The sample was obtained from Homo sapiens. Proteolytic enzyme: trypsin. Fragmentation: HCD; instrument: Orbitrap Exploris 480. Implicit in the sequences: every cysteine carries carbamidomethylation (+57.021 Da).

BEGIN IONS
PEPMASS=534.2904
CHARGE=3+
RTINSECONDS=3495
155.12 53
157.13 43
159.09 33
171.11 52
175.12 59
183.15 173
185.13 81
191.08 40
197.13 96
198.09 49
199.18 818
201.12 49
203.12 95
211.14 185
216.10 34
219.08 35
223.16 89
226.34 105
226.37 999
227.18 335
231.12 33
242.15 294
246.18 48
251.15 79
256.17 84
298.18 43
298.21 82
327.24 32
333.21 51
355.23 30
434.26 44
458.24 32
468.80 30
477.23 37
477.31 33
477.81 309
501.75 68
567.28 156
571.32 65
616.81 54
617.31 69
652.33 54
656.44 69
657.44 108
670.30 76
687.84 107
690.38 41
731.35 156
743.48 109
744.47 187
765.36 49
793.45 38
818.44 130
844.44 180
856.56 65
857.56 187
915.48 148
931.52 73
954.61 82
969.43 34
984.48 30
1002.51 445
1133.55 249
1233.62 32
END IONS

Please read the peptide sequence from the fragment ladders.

The precursor ion (m/z 534.2904, charge 3+) has a neutral mass of 1599.849 Da.

Stepping through the y ions from the C-terminus, beginning from water plus a proton (19.018):
y2 246.18: +227.16 = possibly K + V (order not shown)
y3 333.21: +87.03 = S
y4 434.26: +101.05 = T
y5 571.32: +137.06 = H
y6 731.35: +160.03 = C(+57.02)
y7 844.44: +113.09 = L/I
y8 915.48: +71.04 = A
y9 1002.51: +87.03 = S
y10 1133.55: +131.04 = M
MH+ minus the last y ion: 467.31 = a gap, not read here

b ladder as read from the N-terminus, with a proton (1.007) as the base:
b2 227.18: +226.17 = possibly L/I + L/I
b3 298.21: +71.03 = A

Joining the ladders at b 298.21 and y 1133.55: 170.10 = possibly A + V, or G + L/I (order not shown)

Partial sequence: <226.17>A<170.10>MSALCHTS<227.16>. I and L are not distinguished.

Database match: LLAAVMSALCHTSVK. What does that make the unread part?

The gap of 226.17 is LL, calculated 226.168.
The gap of 170.10 is AV, calculated 170.106.
The gap of 227.16 is VK, calculated 227.163.
Whole peptide: calculated 1599.848 Da, measured 1599.849.

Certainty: very strong, 99%
Fragment matches:
157.13 → internal LA-CO
171.11 → internal AV
185.13 → internal LA
191.08 → internal MS-CO
199.18 → a2
203.12 → internal VM-CO
219.08 → internal MS
227.18 → b2
231.12 → internal VM
242.15 → internal AAV
246.18 → y2
256.17 → internal LAA
298.21 → b3
333.21 → y3
355.23 → internal LAAV
434.26 → y4
458.24 → y8^2+
501.75 → y9^2+
567.28 → y10^2+
571.32 → y5
616.81 → y11^2+
617.31 → y11^2+ M+1
652.33 → y12^2+
687.84 → y13^2+
731.35 → y6
844.44 → y7
915.48 → y8
984.48 → y9-H2O
1002.51 → y9
1133.55 → y10